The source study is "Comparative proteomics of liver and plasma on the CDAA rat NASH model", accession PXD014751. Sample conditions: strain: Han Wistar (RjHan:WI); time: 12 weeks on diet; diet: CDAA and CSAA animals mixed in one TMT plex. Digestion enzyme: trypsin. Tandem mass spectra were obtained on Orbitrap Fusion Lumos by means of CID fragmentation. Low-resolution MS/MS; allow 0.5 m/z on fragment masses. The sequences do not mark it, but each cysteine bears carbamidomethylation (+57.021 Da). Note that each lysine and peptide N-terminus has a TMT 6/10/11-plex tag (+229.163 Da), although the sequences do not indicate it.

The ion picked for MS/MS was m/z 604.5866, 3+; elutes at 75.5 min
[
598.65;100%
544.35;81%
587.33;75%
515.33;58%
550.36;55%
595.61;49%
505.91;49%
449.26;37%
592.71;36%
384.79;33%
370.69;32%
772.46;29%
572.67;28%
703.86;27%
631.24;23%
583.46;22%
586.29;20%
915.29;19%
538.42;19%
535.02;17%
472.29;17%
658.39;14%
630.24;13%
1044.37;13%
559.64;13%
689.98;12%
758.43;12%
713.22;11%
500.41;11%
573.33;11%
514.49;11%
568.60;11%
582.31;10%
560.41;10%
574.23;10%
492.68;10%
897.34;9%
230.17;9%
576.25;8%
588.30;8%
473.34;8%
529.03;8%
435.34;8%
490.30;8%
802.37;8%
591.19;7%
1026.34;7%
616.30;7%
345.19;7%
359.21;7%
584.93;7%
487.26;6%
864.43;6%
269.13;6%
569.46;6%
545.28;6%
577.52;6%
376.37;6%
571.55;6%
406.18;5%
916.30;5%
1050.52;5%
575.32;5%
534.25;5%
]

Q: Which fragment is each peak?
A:
* 269.13 = y2
* 406.18 = y3
* 713.22 = y5
* 915.29 = y7
* 1044.37 = y8
* 591.19 = y9 2+
* 359.21 = b1
* 631.24 = b4
* 384.79 = b5 2+
* 897.34 = b6
* 449.26 = b6 2+
* 492.68 = b7 2+
* 550.36 = b8 2+
* 630.24 = b9 2+
* 703.86 = b10 2+
* 772.46 = b11 2+
* 515.33 = b11 3+
* 544.35 = b12 3+
* 1026.34 = y8-H2O
* 582.31 = y9-H2O 2+
* 598.65 = p-H2O 3+
* 916.30 = y7 isotope

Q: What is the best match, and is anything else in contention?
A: ESQGHESDCFHSY (99%)

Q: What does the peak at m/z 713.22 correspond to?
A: The ion at m/z 713.22 is y5, corresponding to the last 5 residues (CFHSY), charge 1+.

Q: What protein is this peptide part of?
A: Villin-like (Vill, D3Z8F1), residues 95 to 107.

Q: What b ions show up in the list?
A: b1, b4, b5, b6, b7, b8, b9, b10, b11 and b12.

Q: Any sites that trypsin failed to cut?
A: There are none.